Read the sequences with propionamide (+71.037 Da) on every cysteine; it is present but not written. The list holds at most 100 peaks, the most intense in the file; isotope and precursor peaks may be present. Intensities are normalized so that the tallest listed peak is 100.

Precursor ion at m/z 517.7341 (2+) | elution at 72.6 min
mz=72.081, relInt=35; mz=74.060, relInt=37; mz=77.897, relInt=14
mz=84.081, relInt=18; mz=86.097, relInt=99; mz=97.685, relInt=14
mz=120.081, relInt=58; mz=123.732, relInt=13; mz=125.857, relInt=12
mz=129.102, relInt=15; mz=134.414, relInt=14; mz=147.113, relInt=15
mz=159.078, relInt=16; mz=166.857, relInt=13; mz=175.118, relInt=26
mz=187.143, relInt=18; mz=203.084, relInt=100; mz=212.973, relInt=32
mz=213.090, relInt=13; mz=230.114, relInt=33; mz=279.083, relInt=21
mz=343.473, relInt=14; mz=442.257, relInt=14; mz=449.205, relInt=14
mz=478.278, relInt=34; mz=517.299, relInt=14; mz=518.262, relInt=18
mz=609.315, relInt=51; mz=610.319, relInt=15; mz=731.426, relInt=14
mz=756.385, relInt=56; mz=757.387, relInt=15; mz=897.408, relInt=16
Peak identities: y1 at 175.118, y4 at 478.278, y5 at 609.315, y6 at 756.385, b2 at 279.083, immonium V at 72.081, immonium F at 120.081, y5+i at 610.319, y6+i at 757.387
Proposed peptide: M(+15.99)MFMGFVR (uncertain, 55%); alternatively MM(+15.99)FMGFVR (uncertain, 45%)
Too few site-determining ions to place the modification firmly.
Precursor neutral mass: 1033.454 Da

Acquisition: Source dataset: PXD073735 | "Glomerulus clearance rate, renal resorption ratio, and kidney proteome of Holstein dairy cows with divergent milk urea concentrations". The specimen is from Bos taurus. Sample conditions: strain: German Holstein; material: kidney cortex and medulla; medium: total mixed ration, 15% crude protein. Digested with trypsin. What were the spectra measured on? Q Exactive HF.